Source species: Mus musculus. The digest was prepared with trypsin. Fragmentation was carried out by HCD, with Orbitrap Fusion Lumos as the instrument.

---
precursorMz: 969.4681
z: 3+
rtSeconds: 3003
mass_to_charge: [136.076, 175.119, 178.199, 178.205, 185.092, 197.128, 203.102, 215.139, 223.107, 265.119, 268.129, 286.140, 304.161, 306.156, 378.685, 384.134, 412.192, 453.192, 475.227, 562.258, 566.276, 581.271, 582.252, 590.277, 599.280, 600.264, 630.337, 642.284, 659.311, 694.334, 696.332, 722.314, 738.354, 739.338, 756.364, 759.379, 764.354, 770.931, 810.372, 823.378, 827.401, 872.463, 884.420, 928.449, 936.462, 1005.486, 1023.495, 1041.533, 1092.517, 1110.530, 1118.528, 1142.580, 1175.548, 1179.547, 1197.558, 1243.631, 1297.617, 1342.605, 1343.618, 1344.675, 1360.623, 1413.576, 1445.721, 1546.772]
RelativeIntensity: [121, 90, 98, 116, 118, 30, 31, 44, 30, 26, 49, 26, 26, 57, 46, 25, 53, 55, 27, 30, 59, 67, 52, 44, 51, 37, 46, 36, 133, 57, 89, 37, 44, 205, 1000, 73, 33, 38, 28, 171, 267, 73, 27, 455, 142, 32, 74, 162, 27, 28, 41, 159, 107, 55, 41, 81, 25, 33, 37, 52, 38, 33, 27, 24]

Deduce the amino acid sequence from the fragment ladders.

The uncharged mass of the precursor at m/z 969.4681 (3+) is 2905.382 Da.

The y series is read from the C-terminus and starts from water plus a proton (19.018):
y1 175.119: +156.101 = R
y2 304.161: +129.042 = E
y4 475.227: +171.066 = a mass that would fit G + N
y5 562.258: +87.031 = S
y6 659.311: +97.053 = P
y7 756.364: +97.053 = P
y8 827.401: +71.037 = A
y9 928.449: +101.048 = T
y10 1041.533: +113.084 = L/I
y11 1142.580: +101.047 = T
y12 1243.631: +101.051 = T
y13 1344.675: +101.044 = T
y14 1445.721: +101.046 = T
y15 1546.772: +101.051 = T
Whole peptide (MH+) minus the last y ion: 1359.62 = a gap, left open

Series: b; read from: N-terminus; start: a proton (1.007):
b(n) 306.156: +305.149 = a gap, left open
b(n) 453.192: +147.036 = M(+15.99)
b(n) 566.276: +113.084 = L/I
b(n) 694.334: +128.058 = Q
b(n) 823.378: +129.044 = E
b(n) 936.462: +113.084 = L/I
b(n) 1023.495: +87.033 = S
b(n) 1110.530: +87.035 = S
b(n) 1197.558: +87.028 = S
b(n) 1360.623: +163.065 = Y

Sequence with mass gaps: {305.149}M(+15.99)LQELSSSYTTTTTLTAPPS{171.066}ER. L = Leu or Ile.

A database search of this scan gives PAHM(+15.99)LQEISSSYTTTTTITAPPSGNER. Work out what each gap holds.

- PAH: calculated 305.149, observed 305.149
- GN: calculated 171.064, observed 171.066
Calculated mass 2905.376 Da; observed 2905.382 Da.

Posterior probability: 0.98
Fragment annotation: imm(Y) = 136.076; y1 = 175.119; int PS = 185.092; int TI-H2O = 197.128; int TT = 203.102; int TI = 215.139; int YT = 265.119; y2 = 304.161; b3 = 306.156; y7++ = 378.685; b7++ = 412.192; b4 = 453.192; y4 = 475.227; y5 = 562.258; b5 = 566.276; int PPSGNE = 582.252; b11-H2O++ = 590.277; b11++ = 599.280; b6-CH4SO = 630.337; y6-NH3 = 642.284; y6 = 659.311; b6 = 694.334; y7-H2O = 738.354; y7-NH3 = 739.338; y7 = 756.364; b7-CH4SO = 759.379; y8-NH3 = 810.372; b7 = 823.378; y8 = 827.401; b8-CH4SO = 872.463; y9 = 928.449; b8 = 936.462; b9-H2O = 1005.486; b9 = 1023.495; y10 = 1041.533; b10-H2O = 1092.517; b10 = 1110.530; y11 = 1142.580; b11-H2O = 1179.547; b11 = 1197.558; y12 = 1243.631; b12-H2O = 1342.605; b12-H2O M+1 = 1343.618; y13 = 1344.675; b12 = 1360.623; y14 = 1445.721; y15 = 1546.772